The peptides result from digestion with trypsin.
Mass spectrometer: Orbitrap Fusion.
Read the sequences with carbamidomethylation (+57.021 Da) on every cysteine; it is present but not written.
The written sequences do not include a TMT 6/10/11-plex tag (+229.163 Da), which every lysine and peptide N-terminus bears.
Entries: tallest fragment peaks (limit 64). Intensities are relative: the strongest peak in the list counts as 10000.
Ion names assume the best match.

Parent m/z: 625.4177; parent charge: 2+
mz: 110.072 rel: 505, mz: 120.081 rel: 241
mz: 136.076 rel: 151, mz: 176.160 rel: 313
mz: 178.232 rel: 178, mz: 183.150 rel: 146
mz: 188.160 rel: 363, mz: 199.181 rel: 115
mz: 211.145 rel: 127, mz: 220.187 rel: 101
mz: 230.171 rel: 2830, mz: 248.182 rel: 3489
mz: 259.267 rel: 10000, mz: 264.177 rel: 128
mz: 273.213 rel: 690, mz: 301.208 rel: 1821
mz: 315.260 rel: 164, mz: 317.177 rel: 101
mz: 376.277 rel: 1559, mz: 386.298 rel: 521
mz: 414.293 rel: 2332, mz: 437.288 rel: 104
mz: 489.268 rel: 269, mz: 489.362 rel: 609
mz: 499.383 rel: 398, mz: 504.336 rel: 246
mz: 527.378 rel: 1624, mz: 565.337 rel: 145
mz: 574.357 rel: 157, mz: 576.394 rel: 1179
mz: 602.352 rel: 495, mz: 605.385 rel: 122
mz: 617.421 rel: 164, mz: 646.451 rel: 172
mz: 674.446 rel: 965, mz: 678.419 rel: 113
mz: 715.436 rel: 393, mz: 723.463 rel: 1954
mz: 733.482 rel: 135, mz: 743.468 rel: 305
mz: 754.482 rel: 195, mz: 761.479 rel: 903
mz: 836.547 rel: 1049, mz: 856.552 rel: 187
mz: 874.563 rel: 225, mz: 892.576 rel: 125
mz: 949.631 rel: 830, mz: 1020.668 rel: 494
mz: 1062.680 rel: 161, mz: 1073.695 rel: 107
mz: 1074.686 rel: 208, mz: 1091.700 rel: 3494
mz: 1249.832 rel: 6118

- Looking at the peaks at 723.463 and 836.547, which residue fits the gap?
  Observed 113.084, residue mass 113.084, matched to leucine or isoleucine (L/I).

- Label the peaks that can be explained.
  120.081 imm F | 230.171 whole tag | 273.213 a1 | 301.208 b1 | 376.277 y1 | 386.298 a2 | 414.293 b2 | 489.362 y2 | 499.383 a3 | 527.378 b3 | 576.394 y3 | 646.451 a4 | 674.446 b4 | 723.463 y4 | 733.482 a5 | 743.468 b5-H2O | 761.479 b5 | 836.547 y5 | 856.552 b6-H2O | 874.563 b6 | 949.631 y6 | 1249.832 parent

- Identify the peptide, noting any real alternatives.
  ALIFSLK
Conf.: confident, 99%
Competing matches: none

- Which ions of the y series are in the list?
  y1, y2, y3, y4, y5 and y6.

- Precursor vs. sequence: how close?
  Error in ppm: -0.2 (calculated m/z 625.4178).

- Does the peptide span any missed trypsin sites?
  The peptide contains none.